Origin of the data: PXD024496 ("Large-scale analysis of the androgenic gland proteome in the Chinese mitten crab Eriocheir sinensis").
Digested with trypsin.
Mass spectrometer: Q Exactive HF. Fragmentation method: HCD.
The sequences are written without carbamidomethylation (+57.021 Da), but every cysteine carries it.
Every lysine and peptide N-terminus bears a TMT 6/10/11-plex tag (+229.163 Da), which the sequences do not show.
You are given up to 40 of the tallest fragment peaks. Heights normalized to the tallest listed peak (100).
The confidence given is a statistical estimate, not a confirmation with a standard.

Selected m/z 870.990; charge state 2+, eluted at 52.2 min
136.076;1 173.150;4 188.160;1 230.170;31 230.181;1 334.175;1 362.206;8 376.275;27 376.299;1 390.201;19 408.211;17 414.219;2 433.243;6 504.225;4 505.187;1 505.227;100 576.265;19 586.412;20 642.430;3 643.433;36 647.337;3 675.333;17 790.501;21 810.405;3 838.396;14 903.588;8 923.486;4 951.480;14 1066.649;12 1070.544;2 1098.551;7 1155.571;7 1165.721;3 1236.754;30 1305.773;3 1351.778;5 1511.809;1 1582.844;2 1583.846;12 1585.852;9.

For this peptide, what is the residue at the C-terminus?
K (lysine).

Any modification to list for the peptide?
Yes, namely deamidation on N2.

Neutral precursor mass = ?
Neutral mass: 1739.965 Da; formula: (m/z − 1.00728) × 2.

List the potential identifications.
CN(+0.98)AVYLFGPLK
Estimated probability: 99%
Other candidates: none in contention

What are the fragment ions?
376.275 → y1
586.412 → y3
643.433 → y4
790.501 → y5
903.588 → y6
1066.649 → y7
1165.721 → y8
1236.754 → y9
1351.778 → y10
390.201 → b1
505.227 → b2
576.265 → b3
675.333 → b4
838.396 → b5
951.480 → b6
1098.551 → b7
1155.571 → b8
362.206 → a1
647.337 → a4
810.405 → a5
923.486 → a6
334.175 → int. AVY
136.076 → imm(Y)
230.170 → whole tag

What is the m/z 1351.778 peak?
The peak at m/z 1351.778 comes from y10, that is, the last 10 residues (NAVYLFGPLK), charge 1+.

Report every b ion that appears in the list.
b1, b2, b3, b4, b5, b6, b7 and b8.

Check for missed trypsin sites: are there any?
Missed sites: 0.